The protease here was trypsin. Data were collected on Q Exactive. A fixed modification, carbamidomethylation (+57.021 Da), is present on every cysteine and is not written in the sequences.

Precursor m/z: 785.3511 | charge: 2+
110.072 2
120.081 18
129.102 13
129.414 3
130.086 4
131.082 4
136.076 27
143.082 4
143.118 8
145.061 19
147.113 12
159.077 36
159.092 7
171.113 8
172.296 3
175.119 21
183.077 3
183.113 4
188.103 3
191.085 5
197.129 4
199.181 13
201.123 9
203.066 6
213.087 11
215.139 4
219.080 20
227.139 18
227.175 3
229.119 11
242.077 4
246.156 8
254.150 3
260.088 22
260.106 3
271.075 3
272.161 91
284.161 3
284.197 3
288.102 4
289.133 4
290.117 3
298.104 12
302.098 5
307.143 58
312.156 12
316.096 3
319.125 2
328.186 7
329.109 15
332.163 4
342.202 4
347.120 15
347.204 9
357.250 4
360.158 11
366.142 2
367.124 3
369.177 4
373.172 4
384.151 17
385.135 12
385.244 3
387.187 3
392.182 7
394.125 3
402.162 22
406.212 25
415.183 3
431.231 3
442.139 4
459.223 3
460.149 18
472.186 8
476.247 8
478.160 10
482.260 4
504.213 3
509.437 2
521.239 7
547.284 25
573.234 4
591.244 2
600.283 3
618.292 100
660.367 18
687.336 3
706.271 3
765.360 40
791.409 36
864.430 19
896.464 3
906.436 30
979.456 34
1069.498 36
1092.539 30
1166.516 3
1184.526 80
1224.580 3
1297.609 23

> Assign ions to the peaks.
ion	m/z
y5	618.292
y2	307.143
y6	765.360
y8	979.456
y9	1092.539
y3	406.212
b3	260.088
y7	864.430
b2	145.061
b5-H2O	460.149
immonium F	120.081
b4	347.120
b4-H2O	329.109
y1-H2O	129.102
y1	147.113
internal PDV	312.156
internal MLD	360.158
b5	478.160
internal PDVC	472.186
y4	521.239
internal LDV	328.186
y1-NH3	130.086
b6-H2O	573.234
b3-H2O	242.077
y2-H2O	289.133
internal SML	332.163
y5-H2O	600.283
internal DVFP	459.223
y4-NH3	504.213
b7	706.271
y2-NH3	290.117
b6	591.244
a4	319.125

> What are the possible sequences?
- SGDSMLDVFPDVCK: secure

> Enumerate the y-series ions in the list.
y1, y2, y3, y4, y5, y6, y7, y8 and y9.